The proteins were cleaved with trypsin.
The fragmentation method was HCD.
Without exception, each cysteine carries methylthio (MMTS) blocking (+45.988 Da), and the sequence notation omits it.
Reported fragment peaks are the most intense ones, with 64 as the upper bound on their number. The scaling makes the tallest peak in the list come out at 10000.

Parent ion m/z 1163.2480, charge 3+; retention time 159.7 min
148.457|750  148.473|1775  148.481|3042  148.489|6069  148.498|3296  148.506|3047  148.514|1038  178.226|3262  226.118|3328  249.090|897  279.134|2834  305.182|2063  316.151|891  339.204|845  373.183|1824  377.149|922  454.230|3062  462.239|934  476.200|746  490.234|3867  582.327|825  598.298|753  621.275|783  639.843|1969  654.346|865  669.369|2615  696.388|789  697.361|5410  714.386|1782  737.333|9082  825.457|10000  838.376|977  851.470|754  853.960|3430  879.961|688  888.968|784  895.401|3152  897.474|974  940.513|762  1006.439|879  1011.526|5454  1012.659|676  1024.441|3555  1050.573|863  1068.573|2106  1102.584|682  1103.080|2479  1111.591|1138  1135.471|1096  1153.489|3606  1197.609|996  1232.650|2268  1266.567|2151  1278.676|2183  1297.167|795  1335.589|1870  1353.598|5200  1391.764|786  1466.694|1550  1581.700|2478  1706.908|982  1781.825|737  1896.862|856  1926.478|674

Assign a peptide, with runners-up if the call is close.
SREPQVKPQLDLSIDSLDLSLEEGTPCSVASK, 0.99

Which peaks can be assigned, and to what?
226.12 → int. PQ
305.18 → y3
316.15 → int. DLS
339.20 → int. PQL
373.18 → b3
454.23 → int. EPQV
582.33 → b10^2
598.30 → b5
639.84 → b11^2
654.35 → int. PQLDLS
669.37 → a6
696.39 → b12^2
697.36 → b6
737.33 → y7
825.46 → b7
838.38 → y8
853.96 → b15^2
888.97 → b16-NH3^2
895.40 → y9
897.47 → b16^2
1006.44 → y10-H2O
1011.53 → b18^2
1024.44 → y10
1050.57 → b9
1102.58 → b20-H2O^2
1103.08 → b20-NH3^2
1111.59 → b20^2
1135.47 → y11-H2O
1153.49 → y11
1232.65 → b22^2
1266.57 → y12
1278.68 → b11
1297.17 → b23^2
1335.59 → y13-H2O
1353.60 → y13
1391.76 → b12
1466.69 → y14
1581.70 → y15
1706.91 → b15
1781.83 → y17
1896.86 → y18